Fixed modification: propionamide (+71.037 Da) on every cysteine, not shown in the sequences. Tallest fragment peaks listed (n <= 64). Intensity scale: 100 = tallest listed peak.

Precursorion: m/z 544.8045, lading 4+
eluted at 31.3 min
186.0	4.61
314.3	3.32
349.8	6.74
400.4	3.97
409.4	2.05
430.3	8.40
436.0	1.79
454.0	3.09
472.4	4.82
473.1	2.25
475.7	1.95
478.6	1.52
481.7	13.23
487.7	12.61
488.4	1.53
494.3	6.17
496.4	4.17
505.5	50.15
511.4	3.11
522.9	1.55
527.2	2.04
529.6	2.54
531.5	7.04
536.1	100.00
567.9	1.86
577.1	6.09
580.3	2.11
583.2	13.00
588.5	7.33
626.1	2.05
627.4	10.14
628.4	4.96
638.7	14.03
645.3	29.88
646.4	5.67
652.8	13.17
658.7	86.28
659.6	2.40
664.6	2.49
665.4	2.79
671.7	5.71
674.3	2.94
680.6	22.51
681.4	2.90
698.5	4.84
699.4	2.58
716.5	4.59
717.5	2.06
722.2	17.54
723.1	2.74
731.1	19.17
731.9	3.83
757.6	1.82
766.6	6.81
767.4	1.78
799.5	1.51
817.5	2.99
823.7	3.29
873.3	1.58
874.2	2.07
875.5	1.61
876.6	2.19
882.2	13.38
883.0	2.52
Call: GKPLPLKPNVDEATANTPSVK 0.99
Modifications: none
Calculated mass: 2175.1899 Da
Precursor mass error: -0.5 ppm
Intensity explained: 53%
Bond coverage: 6 of 20
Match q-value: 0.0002
Fragment annotation: 430.3 [y4], 645.3 [y6], 817.5 [y8], 186.0 [b2], 680.6 [b13^2+], 731.1 [b14^2+], 487.7 [b14^3+], 766.6 [b15^2+], 823.7 [b16^2+], 874.2 [b17^2+], 583.2 [b17^3+], 627.4 [y6-18], 698.5 [y7-18], 882.2 [y17-18^2+], 658.7 [y19-18^3+], 505.5 [b15-18^3+], 722.2 [y14^2+ or b14-18^2+], 646.4 [y6 M+1]

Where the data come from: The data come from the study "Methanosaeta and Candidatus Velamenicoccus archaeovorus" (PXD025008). Conditions of this sample: run type: fraction series; organism: Methanosaeta and Candidatus Velamenicoccus archaeovorus (enrichment culture); material: cells; medium: methanogenic medium with limonene as carbon source; extract: 10 000 S pellet (10kS cells); fraction: gel slice 04. Proteolytic enzyme: trypsin. Note that the data were acquired on LTQ Orbitrap Velos with CID fragmentation. Expect fragment mass errors of up to 0.5 m/z.